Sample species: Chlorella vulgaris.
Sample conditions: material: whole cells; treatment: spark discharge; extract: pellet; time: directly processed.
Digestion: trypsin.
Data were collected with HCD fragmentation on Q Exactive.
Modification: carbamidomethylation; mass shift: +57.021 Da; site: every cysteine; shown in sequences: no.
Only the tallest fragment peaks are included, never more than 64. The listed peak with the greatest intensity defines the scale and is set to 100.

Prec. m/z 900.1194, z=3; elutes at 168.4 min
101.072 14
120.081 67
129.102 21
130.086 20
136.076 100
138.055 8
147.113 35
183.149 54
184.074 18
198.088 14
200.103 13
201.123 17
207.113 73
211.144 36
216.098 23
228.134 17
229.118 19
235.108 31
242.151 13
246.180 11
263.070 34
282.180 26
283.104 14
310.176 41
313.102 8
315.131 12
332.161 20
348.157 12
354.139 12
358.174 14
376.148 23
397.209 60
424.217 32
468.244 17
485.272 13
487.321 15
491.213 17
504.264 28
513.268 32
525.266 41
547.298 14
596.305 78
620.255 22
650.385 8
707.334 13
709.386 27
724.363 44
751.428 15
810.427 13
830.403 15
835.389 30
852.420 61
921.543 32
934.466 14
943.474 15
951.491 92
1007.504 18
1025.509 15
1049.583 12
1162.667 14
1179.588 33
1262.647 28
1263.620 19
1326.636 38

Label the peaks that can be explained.
147.113: y1 +K; 310.176: y2 +Y; 424.217: y3 +N; 525.266: y4 +T; 596.305: y5 +A; 724.363: y6 +Q; 852.420: y7 +Q; 951.491: y8 +V; 1326.636: y11 +M[Oxidation]DI; 235.108: b2 +AY; 332.161: b3 +P; 830.403: b8; 129.102: y1-H2O; 130.086: y1-NH3; 707.334: y6-NH3; 835.389: y7-NH3; 934.466: y8-NH3; 1025.509: y18-H2O(2+); 207.113: a2; 183.149: int. PL-CO; 198.088: int. TN-H2O; 200.103: int. AQ; 201.123: int. DI-CO; 211.144: int. PL; 216.098: int. TN; 228.134: int. VQ; 229.118: int. DI; 242.151: int. QL; 263.070: int. M[Oxidation]D; 282.180: int. PLA; 315.131: int. DAQ; 397.209: int. PLAD; 468.244: int. PLADA; 101.072: Imm-Q; 136.076: Imm-Y

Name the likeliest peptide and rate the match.
1. AYPLADAQLTNTIM[Oxidation]DIVQQATNYK - 99%

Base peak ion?
m/z 136.076 is identified as Imm-Y, representing the immonium ion of tyrosine.

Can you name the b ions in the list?
b2, b3 and b8.

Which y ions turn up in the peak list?
y1, y2, y3, y4, y5, y6, y7, y8 and y11.